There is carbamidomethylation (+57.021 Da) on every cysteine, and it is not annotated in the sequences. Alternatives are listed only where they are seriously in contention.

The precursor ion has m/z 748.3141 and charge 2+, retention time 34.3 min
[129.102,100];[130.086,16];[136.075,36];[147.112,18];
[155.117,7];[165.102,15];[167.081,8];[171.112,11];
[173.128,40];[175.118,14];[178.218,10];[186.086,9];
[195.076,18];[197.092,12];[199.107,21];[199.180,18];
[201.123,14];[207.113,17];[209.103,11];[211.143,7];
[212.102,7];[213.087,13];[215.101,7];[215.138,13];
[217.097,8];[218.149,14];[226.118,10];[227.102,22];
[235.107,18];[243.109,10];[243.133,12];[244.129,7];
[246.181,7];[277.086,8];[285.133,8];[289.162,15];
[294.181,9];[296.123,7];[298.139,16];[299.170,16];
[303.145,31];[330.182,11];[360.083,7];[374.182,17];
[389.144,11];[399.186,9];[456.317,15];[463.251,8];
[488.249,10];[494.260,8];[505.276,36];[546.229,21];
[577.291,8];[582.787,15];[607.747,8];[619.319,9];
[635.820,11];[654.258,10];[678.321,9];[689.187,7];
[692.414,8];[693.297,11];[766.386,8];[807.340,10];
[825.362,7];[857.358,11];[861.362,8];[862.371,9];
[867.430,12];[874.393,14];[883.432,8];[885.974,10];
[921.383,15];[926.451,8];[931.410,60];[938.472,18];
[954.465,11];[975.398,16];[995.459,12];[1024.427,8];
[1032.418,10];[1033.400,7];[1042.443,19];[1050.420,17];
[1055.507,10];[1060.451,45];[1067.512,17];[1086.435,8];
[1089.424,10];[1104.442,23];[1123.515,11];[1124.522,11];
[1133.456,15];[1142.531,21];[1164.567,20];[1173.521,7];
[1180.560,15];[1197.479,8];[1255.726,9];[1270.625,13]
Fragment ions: y2 at 303.145; y3 at 374.182; y5 at 546.229; y6 at 693.297; y7 at 807.340; y8 at 921.383; y9 at 1050.420; b2 at 171.112; b3 at 299.170; y2-H2O at 285.133; y9-H2O at 1032.418; y9-NH3 at 1033.400; y10-CH4SO at 1133.456; y11-H2O^2+ at 654.258; b10-H2O at 1104.442
Suggested sequence: IGQM[+15.9949]ENNFGDAHF - 90%
Calculated monoisotopic mass: 1494.6198 Da
Bond coverage: 9 of 12
Protein: Porin (Fjoh_1779, A5FJ03)
Location: 168-180
Taxon: Flavobacterium johnsoniae
Precursor neutral mass: 1494.614 Da

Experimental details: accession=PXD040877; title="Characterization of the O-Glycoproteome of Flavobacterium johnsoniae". This one is from Flavobacterium johnsoniae UW101. For digestion, trypsin was used. Note that the instrument was Orbitrap Fusion Lumos.